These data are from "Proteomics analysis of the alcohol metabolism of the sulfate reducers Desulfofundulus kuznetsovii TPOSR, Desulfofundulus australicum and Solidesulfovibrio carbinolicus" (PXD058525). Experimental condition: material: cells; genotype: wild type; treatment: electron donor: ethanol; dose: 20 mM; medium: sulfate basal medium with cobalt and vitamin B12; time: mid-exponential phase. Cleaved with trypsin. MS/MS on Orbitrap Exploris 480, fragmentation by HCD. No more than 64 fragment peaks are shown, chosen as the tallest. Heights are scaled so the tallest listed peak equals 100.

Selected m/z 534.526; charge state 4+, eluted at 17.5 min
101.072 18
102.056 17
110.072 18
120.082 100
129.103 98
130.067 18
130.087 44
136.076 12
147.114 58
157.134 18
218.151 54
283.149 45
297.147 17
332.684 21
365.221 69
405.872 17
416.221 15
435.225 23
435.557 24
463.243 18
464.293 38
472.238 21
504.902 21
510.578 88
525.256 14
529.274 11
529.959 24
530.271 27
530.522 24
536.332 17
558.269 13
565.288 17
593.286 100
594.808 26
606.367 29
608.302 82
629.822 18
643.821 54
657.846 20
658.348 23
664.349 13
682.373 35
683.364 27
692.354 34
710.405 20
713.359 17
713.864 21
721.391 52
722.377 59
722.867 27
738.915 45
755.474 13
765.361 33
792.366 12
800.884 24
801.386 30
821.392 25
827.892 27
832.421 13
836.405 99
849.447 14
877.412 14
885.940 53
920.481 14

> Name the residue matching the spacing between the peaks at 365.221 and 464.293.
The gap comes to 99.072. The residue that fits is valine (V), residue mass 99.068.

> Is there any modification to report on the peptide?
None to report.

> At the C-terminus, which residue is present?
Lysine, symbol K.

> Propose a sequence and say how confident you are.
YRSWVEKEHAQDAAVFAK (high)

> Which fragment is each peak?
imm. Q (101.07), imm. E (102.06), imm. H (110.07), imm. F (120.08), y1-H2O+ (129.10), y1-NH3+ (130.09), imm. Y (136.08), y1+ (147.11), y2+ (218.15), b4++ (297.15), y3+ (365.22), b9+++ (405.87), y8-H2O++ (416.22), y4+ (464.29), b11+++ (472.24), b12+++ (510.58), y10++ (529.27), precursor-NH3++++ (530.27), precursor-NH3++++ iso1 (530.52), a4+ (565.29), b4+ (593.29), y6+ (606.37), b9++ (608.30), b10++ (643.82), y12++ (657.85), y12++ iso1 (658.35), b5+ (692.35), y13-H2O++ (713.36), y13-NH3++ (713.86), y7+ (721.39), y13++ (722.38), b12++ (765.36), b13-NH3++ (792.37), b13++ (800.88), b13++ iso1 (801.39), b6+ (821.39), b14-NH3++ (827.89), y8-NH3+ (832.42), b14++ (836.41), y8+ (849.45), b15-NH3++ (877.41), b15++ (885.94), y9+ (920.48)

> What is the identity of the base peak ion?
The ion at m/z 120.082 is imm. F, corresponding to the immonium ion of phenylalanine.